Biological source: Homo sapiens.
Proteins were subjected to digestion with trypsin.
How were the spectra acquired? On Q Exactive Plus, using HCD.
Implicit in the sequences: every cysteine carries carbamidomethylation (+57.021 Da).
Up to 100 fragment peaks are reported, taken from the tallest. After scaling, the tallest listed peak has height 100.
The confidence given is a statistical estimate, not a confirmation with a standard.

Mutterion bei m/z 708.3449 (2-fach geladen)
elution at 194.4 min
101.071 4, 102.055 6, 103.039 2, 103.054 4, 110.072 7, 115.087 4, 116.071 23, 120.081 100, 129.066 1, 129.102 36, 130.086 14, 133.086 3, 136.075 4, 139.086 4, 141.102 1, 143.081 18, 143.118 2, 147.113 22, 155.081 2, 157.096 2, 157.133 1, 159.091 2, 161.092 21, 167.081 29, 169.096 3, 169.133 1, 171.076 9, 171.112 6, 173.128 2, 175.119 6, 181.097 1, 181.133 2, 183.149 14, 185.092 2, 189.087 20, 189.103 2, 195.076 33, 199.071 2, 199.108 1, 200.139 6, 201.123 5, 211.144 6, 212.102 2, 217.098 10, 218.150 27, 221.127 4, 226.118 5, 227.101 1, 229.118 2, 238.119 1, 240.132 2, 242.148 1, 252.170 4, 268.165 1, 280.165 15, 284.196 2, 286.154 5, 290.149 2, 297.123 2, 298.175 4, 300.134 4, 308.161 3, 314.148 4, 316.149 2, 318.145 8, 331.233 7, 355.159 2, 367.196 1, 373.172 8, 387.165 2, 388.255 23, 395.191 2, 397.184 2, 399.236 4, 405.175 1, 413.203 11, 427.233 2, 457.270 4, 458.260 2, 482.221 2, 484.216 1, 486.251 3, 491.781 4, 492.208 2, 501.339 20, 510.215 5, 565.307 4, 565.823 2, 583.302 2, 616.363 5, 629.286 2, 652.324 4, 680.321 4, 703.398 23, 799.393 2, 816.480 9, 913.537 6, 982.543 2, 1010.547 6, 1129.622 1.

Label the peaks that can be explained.
ion	m/z
y_1+	147.113
y_2+	218.150
y_3+	331.233
y_4+	388.255
y_5+	501.339
y_6+	616.363
y_7+	703.398
y_8+	816.480
y_9+	913.537
y_9++	457.270
b_2+	189.087
y_1-H2O+	129.102
y_1-NH3+	130.086
y_2-H2O+	200.139
y_2-NH3+	201.123
y_10-H3PO4++	491.781
y_11-H3PO4+	1129.622
b_2-H2O+	171.076
b_3-H2O+	318.145
b_4-H3PO4+	405.175
a_2+	161.092
a_3+	308.161
int. IG-CO	143.118
int. IG	171.112
int. PI-CO	183.149
int. PI	211.144
int. DI	229.118
int. GLA	242.148
int. PIS-H2O	280.165
int. IGL	284.196
int. PIS	298.175
int. ISD	316.149
int. SDIG	373.172
int. PISD	413.203
imm(F)	120.081

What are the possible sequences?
{"STFS[Phospho]PISDIGLAK": "99%"}

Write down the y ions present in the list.
y1, y2, y3, y4, y5, y6, y7, y8 and y9.

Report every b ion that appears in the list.
b2.

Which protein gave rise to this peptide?
Histone-lysine N-methyltransferase, H3 lysine-79 specific (DOT1L, Q8TEK3), residues 1243 to 1255.